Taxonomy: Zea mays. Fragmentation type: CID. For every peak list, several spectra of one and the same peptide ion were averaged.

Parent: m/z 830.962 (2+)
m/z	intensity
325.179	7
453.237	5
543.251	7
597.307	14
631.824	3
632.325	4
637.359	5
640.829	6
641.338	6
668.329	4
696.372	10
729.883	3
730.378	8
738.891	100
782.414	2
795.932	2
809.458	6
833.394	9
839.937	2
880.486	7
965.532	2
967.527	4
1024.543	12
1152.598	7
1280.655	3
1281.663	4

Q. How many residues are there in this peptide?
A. Peptide length = 16 residues.

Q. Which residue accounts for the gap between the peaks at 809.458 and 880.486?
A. gap=71.028; residue=alanine (A); residue mass=71.037

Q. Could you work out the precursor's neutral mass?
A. Multiplying (m/z − 1.00728) by 2 gives a neutral mass of 1659.909 Da.

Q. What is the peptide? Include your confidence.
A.
- AIPVQQGSAIVGFFAR | very high

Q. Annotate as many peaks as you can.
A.
- internal-PVQ, 325.179
- internal-PVQQ, 453.237
- y5, 597.307
- y12-H2O 2+, 631.824
- y12-NH3 2+, 632.325
- b6, 637.359
- y12 2+, 640.829
- y12 2+ isotope, 641.338
- y6, 696.372
- y14-H2O 2+, 729.883
- y14-NH3 2+, 730.378
- y14 2+, 738.891
- y7, 809.458
- y8, 880.486
- b10, 965.532
- y9, 967.527
- y10, 1024.543
- y11, 1152.598
- y12, 1280.655
- y12 isotope, 1281.663